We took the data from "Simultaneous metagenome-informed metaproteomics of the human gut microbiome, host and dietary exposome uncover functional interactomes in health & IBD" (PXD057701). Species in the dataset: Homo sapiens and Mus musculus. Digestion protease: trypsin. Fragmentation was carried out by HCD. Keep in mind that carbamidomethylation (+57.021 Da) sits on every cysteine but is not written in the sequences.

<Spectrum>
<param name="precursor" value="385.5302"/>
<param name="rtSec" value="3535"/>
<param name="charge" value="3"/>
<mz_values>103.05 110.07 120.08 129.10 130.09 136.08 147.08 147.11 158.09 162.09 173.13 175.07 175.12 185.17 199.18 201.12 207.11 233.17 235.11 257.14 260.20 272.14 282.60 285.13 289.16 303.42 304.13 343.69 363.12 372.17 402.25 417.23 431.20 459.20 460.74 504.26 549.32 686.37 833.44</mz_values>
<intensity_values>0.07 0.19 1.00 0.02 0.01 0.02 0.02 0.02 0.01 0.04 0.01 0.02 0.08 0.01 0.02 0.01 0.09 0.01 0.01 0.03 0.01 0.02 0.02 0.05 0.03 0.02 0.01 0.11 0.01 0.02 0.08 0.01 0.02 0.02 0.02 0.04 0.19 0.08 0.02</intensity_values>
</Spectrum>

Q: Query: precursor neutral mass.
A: With 1.00728 as the proton mass, (m/z − 1.00728) × 3 = 1153.569 Da.

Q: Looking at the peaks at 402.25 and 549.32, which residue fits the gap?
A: That is a gap of 147.07, so it matches phenylalanine (F) (residue mass 147.07).

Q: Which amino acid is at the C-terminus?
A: Arginine, symbol R.

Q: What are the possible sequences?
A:
#1 FSSFHFLNR	very high

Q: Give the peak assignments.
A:
175.12,y1 +R
289.16,y2 +N
402.25,y3 +L
549.32,y4 +F
686.37,y5 +H
343.69,y5(2+)
833.44,y6 +F
417.23,y6(2+)
460.74,y7(2+) +S
504.26,y8(2+) +S
235.11,b2 +FS
158.09,y1-NH3
272.14,y2-NH3
304.13,b3-H2O
207.11,a2
147.08,int. SS-CO
175.07,int. SS
257.14,int. FH-CO
285.13,int. FH
372.17,int. SFH
459.20,int. SSFH
110.07,imm H
120.08,imm F

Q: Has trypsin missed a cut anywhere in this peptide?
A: There are none.